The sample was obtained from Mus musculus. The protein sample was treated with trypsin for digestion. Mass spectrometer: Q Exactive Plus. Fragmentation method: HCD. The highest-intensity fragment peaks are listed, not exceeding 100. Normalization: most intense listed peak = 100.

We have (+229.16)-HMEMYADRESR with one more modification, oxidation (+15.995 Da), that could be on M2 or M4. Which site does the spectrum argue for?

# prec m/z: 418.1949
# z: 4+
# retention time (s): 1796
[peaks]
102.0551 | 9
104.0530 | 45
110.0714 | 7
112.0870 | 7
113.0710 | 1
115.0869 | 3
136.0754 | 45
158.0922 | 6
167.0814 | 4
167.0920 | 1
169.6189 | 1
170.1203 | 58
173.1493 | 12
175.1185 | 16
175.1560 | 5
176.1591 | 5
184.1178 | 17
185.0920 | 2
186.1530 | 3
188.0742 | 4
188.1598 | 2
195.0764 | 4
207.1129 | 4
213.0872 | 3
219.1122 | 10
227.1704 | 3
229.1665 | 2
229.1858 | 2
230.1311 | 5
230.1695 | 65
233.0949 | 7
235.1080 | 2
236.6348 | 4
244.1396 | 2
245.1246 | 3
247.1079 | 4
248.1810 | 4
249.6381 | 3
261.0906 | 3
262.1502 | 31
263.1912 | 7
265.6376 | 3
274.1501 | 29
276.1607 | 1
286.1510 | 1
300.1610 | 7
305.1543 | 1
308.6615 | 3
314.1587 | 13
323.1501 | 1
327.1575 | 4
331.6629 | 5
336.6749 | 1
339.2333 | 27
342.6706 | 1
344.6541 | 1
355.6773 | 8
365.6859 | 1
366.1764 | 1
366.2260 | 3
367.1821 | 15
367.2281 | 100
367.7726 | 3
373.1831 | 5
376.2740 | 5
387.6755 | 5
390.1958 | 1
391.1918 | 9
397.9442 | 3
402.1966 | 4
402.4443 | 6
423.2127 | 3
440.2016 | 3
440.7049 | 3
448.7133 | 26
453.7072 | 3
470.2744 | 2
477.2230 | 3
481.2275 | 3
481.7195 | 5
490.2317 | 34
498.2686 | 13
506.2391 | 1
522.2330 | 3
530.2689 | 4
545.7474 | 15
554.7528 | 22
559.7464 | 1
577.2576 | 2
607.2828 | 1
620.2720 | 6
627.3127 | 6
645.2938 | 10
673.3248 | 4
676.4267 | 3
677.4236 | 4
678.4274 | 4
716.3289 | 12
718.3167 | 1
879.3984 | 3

The site is M4, and the peptide is written (+229.16)-HMEM(+15.99)YADRESR. The site that agrees with b(3)++ at 314.1587, b(2) at 498.2686 and b(3) at 627.3127 is M4 and not M2.

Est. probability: 0.99
Fragment annotation: {"367.23": "b(1)", "230.17": "cleaved tag", "104.05": "imm. M", "136.08": "imm. Y", "490.23": "y(8)-CH4SO++", "262.15": "y(2)", "274.15": "y(4)++", "339.23": "a(1)", "448.71": "y(7)++", "184.12": "b(1)++", "175.12": "y(1)", "367.18": "y(6)++", "314.16": "b(3)++", "498.27": "b(2)", "716.33": "y(6)-NH3", "645.29": "y(5)-NH3", "102.06": "imm. E", "391.19": "y(3)", "112.09": "imm. R-NH3", "233.09": "internal-ME-CO", "110.07": "imm. H", "627.31": "b(3)", "158.09": "y(1)-NH3", "402.44": "prec-CH4SO++++ isotope", "331.66": "y(5)++", "387.68": "b(4)++", "373.18": "y(3)-H2O", "207.11": "internal-YA-CO", "530.27": "y(4)-NH3", "402.20": "prec-CH4SO++++", "245.12": "y(6)+++", "879.40": "y(7)-NH3", "261.09": "internal-ME", "440.70": "y(7)-NH3++ isotope", "249.64": "b(2)++", "440.20": "y(7)-NH3++", "522.23": "y(8)++", "265.64": "y(4)-NH3++", "244.14": "y(2)-H2O", "235.11": "internal-YA", "470.27": "a(2)", "305.15": "b(3)-H2O++", "286.15": "internal-RE", "323.15": "y(5)-NH3++"}